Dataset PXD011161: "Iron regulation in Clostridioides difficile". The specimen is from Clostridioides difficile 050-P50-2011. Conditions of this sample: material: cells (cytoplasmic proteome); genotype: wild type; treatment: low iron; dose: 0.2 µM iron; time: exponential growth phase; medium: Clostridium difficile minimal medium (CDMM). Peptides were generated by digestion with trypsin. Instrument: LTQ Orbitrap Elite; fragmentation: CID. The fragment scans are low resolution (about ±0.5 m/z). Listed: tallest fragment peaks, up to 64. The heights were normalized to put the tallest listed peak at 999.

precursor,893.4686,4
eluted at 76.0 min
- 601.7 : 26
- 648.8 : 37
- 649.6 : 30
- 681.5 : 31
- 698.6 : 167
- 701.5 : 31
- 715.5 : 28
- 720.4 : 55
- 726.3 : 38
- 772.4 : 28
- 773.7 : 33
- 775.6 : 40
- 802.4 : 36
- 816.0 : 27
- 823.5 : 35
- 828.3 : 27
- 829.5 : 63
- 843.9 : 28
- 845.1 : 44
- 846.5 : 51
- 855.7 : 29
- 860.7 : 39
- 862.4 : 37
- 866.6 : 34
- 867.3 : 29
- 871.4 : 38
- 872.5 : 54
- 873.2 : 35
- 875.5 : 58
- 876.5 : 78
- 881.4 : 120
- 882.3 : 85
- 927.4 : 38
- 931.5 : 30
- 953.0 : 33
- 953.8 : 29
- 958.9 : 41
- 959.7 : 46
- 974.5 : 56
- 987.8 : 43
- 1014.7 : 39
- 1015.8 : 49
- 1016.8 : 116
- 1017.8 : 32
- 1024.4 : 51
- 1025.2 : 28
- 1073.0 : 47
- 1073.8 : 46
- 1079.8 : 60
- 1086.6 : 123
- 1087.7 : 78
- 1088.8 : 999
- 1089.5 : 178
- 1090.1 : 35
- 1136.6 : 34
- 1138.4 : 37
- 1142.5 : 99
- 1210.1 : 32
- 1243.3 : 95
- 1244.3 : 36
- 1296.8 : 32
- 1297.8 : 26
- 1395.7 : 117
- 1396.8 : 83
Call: AGNLLFVSGQVPLVPETM(ox)EVVEGDVQAQTAQSLK - good
Elemental formula: C156H256N40O53S
Theoretical neutral mass: 3569.8287 Da
Precursor mass error: +4.6 ppm
Bonds covered: 8 of 33
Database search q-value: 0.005
Taxon: Clostridioides difficile
Observed mass: 3569.845 Da
Stretches of unproven order: A1-V7, G9-V11, P12-L13, P15-V25, Q28-K34
Peak assignments: y(7) = 775.6, y(8) = 846.5, y(9) = 974.5, y(20)²⁺ = 1088.8, y(23)²⁺ = 1243.3, b(7) = 715.5, b(8) = 802.4, b(11) = 1086.6, b(13) = 1296.8, b(14) = 1395.7, b(14)²⁺ = 698.6, y(8)-NH3 = 829.5, b(11) M+1 = 1087.7, b(13) M+1 = 1297.8, b(14) M+1 = 1396.8